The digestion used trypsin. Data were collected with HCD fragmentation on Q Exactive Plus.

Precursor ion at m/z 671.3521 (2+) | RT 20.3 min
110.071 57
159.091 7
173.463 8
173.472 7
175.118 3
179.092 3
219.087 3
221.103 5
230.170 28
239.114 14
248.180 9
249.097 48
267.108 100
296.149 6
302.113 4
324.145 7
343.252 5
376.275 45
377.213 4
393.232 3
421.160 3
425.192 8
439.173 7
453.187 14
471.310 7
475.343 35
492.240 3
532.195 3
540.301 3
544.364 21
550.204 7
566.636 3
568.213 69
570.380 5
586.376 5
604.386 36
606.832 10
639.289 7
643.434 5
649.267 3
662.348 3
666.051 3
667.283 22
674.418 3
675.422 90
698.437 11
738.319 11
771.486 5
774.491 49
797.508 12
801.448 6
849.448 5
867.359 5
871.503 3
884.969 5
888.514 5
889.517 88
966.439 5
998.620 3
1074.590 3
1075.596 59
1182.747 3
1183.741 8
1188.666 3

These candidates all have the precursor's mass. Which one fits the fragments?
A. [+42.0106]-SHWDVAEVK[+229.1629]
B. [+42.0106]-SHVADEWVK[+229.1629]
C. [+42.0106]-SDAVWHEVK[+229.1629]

A, [+42.0106]-SHWDVAEVK[+229.1629].

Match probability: 0.99
Explained peaks:
  267.108 b2
  675.422 y4
  889.517 y6
  568.213 b4
  1075.596 y7
  110.071 Imm-H
  774.491 y5
  249.097 b2-H2O
  376.275 y1
  604.386 y3
  475.343 y2
  230.170 cleaved tag
  667.283 b5
  453.187 b3
  239.114 a2
  738.319 b6
  606.832 y8 2+
  425.192 a3
  439.173 internal HWD
  639.289 a5
  550.204 b4-H2O
  159.091 Imm-W
  324.145 internal HW
  296.149 internal HW-CO
  867.359 b7
  586.376 y3-H2O
  302.113 internal WD
  662.348 p-H2O 2+
  649.267 b5-H2O
  871.503 y6-H2O
Looks chimeric with: [+229.1629]-LQVQVPAK[+229.1629], 2+, precursor 670.94. Ions: b2 471.310, y3 544.364, b3 570.380, y4 643.434, b4 698.437, y5 771.486, b5 797.508, y7 998.620